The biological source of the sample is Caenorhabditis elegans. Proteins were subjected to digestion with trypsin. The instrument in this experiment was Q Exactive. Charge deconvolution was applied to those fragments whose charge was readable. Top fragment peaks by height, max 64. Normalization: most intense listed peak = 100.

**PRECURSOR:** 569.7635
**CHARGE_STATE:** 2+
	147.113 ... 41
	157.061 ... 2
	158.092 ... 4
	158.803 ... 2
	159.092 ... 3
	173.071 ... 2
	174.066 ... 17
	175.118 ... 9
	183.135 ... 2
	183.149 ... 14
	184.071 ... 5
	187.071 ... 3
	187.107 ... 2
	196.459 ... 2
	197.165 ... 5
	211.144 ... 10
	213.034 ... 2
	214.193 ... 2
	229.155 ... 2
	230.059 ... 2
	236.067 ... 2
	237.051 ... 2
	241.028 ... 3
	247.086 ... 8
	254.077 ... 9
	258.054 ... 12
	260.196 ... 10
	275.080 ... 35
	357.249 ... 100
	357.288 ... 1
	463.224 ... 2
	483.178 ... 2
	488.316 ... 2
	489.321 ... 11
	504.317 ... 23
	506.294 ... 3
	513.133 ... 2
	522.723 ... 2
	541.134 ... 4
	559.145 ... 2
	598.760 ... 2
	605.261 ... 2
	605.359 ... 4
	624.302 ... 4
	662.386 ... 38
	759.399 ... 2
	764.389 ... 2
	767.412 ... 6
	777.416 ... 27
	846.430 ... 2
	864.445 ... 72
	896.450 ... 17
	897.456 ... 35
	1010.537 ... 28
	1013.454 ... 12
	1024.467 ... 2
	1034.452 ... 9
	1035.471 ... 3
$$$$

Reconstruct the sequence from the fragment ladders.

The neutral mass calculated from the precursor m/z 569.7635 and charge 2+ is 1137.512 Da.

y series read C-terminus first; origin at water plus a proton (19.018):
y1 147.113: +128.095 = K
y2 260.196: +113.083 = L/I
y3 357.249: +97.053 = P
y4 504.317: +147.068 = F
y5 605.359: +101.042 = T
y6 662.386: +57.027 = G
y7 777.416: +115.030 = a gap consistent with D
y8 864.445: +87.029 = S
y9 1024.467: +160.022 = C(+57.02)
From the last y ion up to MH+: 114.05 = N

So far the sequence reads NC[+57.0215]S{115.030}GTFPLK, with masses in place of the unread parts. L stands for leucine or isoleucine, which have the same mass.

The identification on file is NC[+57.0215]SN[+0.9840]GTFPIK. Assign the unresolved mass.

The gap of 115.030 is N[+0.9840], calculated 115.027.
The whole peptide comes to 1137.512 Da, against 1137.512 measured.

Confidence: very high
Explained peaks: 147.113 is y1+; 183.149 is int. PI-CO; 211.144 is int. PI; 247.086 is a2+; 258.054 is b2-NH3+; 260.196 is y2+; 275.080 is b2+; 357.249 is y3+; 504.317 is y4+; 605.359 is y5+; 662.386 is y6+; 759.399 is y7-H2O+; 777.416 is y7+; 846.430 is y8-H2O+; 864.445 is y8+; 1024.467 is y9+